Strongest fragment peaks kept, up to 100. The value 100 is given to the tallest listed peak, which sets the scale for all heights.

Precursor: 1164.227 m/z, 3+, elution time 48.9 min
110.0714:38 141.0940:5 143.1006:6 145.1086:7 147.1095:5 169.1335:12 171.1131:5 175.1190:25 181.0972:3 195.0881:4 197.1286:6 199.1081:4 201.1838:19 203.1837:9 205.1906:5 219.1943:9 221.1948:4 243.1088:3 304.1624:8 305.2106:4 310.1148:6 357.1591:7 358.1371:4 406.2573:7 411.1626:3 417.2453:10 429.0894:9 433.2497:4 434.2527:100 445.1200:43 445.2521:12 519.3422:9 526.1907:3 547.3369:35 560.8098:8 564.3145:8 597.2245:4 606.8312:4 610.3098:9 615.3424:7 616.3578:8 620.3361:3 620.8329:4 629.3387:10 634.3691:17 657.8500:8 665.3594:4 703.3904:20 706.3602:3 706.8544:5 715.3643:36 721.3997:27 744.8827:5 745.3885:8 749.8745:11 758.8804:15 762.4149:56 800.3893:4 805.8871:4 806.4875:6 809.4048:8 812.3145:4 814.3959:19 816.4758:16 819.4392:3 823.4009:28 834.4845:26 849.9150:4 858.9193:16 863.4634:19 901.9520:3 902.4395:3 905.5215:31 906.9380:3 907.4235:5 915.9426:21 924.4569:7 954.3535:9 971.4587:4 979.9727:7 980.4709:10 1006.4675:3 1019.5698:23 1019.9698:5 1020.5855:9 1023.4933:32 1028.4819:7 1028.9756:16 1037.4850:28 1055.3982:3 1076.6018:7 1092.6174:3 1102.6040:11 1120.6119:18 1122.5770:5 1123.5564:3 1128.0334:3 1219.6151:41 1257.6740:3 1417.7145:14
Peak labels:
110.07	imm H
169.13	int PV-CO
171.11	int PT-CO
175.12	y1+
181.10	int PT-H2O
195.09	int HG
197.13	int PV
199.11	int PT
243.11	int NQ
304.16	y2+
305.21	tag ion
310.11	int HGD
357.16	int PVC(cam)
358.14	int NQD
406.26	a1+
411.16	int THGD
417.25	y3+
434.25	b1+
519.34	a2+
547.34	b2+
564.31	y4+
610.31	y10++
616.36	b3-H2O+
620.34	b9-H2O++
620.83	b9-NH3++
629.34	b9++
634.37	b3+
657.85	b10++
665.36	y5+
703.39	b4-H2O+
706.36	b11-H2O++
706.85	b11-NH3++
715.36	b11++
721.40	b4+
745.39	y6-NH3+
749.87	b12-H2O++
758.88	b12++
762.41	y6+
806.49	a5+
814.40	b13-H2O++
816.48	b5-H2O+
823.40	b13++
834.48	b5+
849.92	b14-H2O++
858.92	b14++
863.46	y7+
905.52	b6+
906.94	b15-H2O++
907.42	b15-NH3++
915.94	b15++
971.46	b16-NH3++
979.97	b16++
980.47	b16++ isotope
1006.47	y8-NH3+
1019.57	b7+
1020.59	b7+ isotope
1023.49	y8+
1028.48	b17-H2O++
1028.98	b17-NH3++
1037.49	b17++
1092.62	a8+
1102.60	b8-H2O+
1120.61	b8+
1128.03	b19-NH3++
1219.62	y10+
1257.67	b9+
1417.71	y12+
Rank 1: (itraq8)-EISSIANTHGDSEANQDPTPVC(cam)TPTFLER, probability 99%
Modified residues: an iTRAQ 8-plex tag on the N-terminus and carbamidomethylation on C22 | Molecular formula: C140[13C]7H232N41[15N]O54S | Monoisotopic mass: 3489.6625 Da | Matched intensity: 80% | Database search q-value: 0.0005 | Observed mass: 3489.659 Da

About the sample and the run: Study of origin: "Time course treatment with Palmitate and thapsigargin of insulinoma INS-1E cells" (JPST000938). Sample from Rattus rattus. Sample details: material: INS-1E insulinoma cells; strain: INS-1E. Digestion was done with trypsin. Peptides were fragmented with HCD and the spectra were recorded on LTQ Orbitrap Velos.